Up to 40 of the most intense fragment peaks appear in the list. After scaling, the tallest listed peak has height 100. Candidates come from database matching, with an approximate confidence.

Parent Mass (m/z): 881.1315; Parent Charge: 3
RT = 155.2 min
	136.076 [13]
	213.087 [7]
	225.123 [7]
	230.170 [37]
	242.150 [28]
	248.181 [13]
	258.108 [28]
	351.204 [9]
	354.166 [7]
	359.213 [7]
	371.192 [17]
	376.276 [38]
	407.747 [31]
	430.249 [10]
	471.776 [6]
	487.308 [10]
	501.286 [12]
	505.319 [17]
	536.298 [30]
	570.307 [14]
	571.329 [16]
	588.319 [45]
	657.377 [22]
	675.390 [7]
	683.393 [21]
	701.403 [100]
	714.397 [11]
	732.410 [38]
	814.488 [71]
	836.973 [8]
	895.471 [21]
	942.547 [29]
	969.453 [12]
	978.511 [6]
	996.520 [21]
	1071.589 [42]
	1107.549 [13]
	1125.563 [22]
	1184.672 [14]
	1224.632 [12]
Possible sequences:
1. (tmt)-AYT(fo)NFDAERDALNIETAIK(tmt) (very weak, 35%)
2. (tmt)-QFPIGSEK(tmt)EC(cam)PEFEEK(tmt) (very weak, 20%)
3. something else (weak, 45%)
More than one peptide fits the precursor and some of the fragments.
Measured neutral mass: 2640.373 Da
Assigned peaks (best match):
	136.076 [13] <immonium Y>
	213.087 [7] <?>
	225.123 [7] <?>
	230.170 [37] <tag ion>
	242.150 [28] <?>
	248.181 [13] <?>
	258.108 [28] <?>
	351.204 [9] <?>
	354.166 [7] <?>
	359.213 [7] <?>
	371.192 [17] <?>
	376.276 [38] <y1>
	407.747 [31] <?>
	430.249 [10] <?>
	471.776 [6] <?>
	487.308 [10] <?>
	501.286 [12] <?>
	505.319 [17] <?>
	536.298 [30] <?>
	570.307 [14] <?>
	571.329 [16] <?>
	588.319 [45] <?>
	657.377 [22] <?>
	675.390 [7] <?>
	683.393 [21] <?>
	701.403 [100] <?>
	714.397 [11] <?>
	732.410 [38] <?>
	814.488 [71] <?>
	836.973 [8] <y13++>
	895.471 [21] <?>
	942.547 [29] <?>
	969.453 [12] <b6>
	978.511 [6] <?>
	996.520 [21] <?>
	1071.589 [42] <?>
	1107.549 [13] <?>
	1125.563 [22] <?>
	1184.672 [14] <?>
	1224.632 [12] <?>

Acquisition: Sample origin: Homo sapiens. The sample: material: lung tissue; clinical group: never-smoker lung adenocarcinoma without EGFR or ALK alteration; extract: tryptic peptides, high-pH reversed-phase fraction, global proteome; fraction: 10. Peptides were produced with trypsin as the protease. How were the spectra acquired? On Q Exactive, using HCD.